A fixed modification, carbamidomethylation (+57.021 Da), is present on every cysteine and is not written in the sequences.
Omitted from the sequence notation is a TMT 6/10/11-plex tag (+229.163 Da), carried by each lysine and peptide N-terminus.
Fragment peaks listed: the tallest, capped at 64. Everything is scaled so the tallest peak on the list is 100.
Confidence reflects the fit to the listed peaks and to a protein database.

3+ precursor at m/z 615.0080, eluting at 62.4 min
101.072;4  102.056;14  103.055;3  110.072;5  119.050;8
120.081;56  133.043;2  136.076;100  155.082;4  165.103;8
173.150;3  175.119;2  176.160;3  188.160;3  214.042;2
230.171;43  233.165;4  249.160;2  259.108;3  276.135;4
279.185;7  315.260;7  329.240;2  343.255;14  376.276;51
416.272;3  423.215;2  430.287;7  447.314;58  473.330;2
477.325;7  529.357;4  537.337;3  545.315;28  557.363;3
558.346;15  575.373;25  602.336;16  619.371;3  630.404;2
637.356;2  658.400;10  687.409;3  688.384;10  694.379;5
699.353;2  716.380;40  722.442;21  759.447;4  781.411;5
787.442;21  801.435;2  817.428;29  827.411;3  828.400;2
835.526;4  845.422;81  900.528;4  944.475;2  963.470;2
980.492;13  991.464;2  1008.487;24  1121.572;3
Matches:
1. LSDGNEYLFQAK: 0.99
Molecular formula: C78[13C]8H133N17[15N]2O25
Monoisotopic mass: 1841.9929 Da
Share of listed intensity explained: 82%
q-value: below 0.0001
Source protein: Spectrin beta chain, non-erythrocytic 1 (Sptbn1, Q62261)
Organism: Mus musculus
Measured neutral mass: 1842.002 Da
Residues the ladder does not order: none
Ion assignments: 136.076 -> immonium Y; 845.422 -> b6; 447.314 -> y2; 120.081 -> immonium F; 376.276 -> y1; 230.171 -> intact tag; 716.380 -> b5; 817.428 -> a6; 545.315 -> b3; 575.373 -> y3; 1008.487 -> b7; 722.442 -> y4; 602.336 -> b4; 558.346 -> y3-NH3; 343.255 -> b1; 102.056 -> immonium E; 980.492 -> a7; 688.384 -> a5; 430.287 -> b2; 315.260 -> a1; 276.135 -> int FQ; 835.526 -> y5; 101.072 -> immonium Q; 557.363 -> y3-H2O; 1121.572 -> b8; 827.411 -> b6-H2O; 828.400 -> b6-NH3; 991.464 -> b7-NH3; 699.353 -> b5-NH3

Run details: The biological material was derived from Mus musculus. Recorded for this sample: material: skeletal muscle. The protein sample was treated with trypsin for digestion. Acquisition was done on Q Exactive HF.